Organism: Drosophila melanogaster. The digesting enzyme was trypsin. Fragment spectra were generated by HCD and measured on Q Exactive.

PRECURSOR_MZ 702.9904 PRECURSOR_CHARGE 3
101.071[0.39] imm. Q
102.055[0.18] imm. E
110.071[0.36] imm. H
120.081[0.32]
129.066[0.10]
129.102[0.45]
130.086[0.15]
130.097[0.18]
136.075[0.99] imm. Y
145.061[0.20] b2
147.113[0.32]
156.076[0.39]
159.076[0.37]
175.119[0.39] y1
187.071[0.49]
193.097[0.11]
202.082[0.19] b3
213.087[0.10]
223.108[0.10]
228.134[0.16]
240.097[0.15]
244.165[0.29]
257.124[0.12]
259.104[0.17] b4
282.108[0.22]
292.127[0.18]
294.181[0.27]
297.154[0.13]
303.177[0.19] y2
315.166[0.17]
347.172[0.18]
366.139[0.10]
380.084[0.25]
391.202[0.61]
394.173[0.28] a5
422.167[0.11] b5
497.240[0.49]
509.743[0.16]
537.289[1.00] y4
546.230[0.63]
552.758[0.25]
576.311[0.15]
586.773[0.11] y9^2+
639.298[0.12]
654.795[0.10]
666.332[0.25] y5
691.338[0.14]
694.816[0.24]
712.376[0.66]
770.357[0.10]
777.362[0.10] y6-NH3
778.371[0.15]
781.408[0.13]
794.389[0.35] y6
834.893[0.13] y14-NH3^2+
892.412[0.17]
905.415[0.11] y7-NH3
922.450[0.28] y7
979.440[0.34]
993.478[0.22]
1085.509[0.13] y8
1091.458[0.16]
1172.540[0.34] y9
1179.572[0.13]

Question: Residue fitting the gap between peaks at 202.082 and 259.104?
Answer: Observed difference: 57.022. Matching residue: glycine (G). Residue mass: 57.021.

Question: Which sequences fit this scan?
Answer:
* SGGGYQQGSISYQQEPHQR: 0.99

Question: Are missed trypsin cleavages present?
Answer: Zero.

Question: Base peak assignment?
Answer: The peak at m/z 537.289 belongs to y4, i.e. the last 4 residues (PHQR), charge 1+.